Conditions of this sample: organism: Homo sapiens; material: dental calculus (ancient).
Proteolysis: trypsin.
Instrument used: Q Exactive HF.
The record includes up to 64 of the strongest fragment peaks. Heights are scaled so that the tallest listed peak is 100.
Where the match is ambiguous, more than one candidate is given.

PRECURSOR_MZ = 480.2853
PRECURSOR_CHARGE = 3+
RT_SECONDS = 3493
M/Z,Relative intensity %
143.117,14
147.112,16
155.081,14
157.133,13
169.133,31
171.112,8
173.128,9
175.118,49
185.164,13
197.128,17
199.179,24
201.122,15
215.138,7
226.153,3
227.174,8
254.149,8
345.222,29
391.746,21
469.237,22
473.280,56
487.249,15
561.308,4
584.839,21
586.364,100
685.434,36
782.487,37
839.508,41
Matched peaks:
175.118 y1 +R
345.222 y3 +GL
473.280 y4 +Q
586.364 y5 +L
685.434 y6 +V
782.487 y7 +P
391.746 y7++
839.508 y8 +G
487.249 b6
469.237 b6-H2O
143.117 AV-CO internal
155.081 GP internal
169.133 PV-CO internal
171.112 AV internal
197.128 PV internal
254.149 GPV internal
Ranking:
1. TSGAVAIGPVLQGLR (99%)
Modifications: none
Precursor error: +2.6 ppm
Intensity explained: 79%
Residues whose order the peaks leave open: T1-A6, G13-L14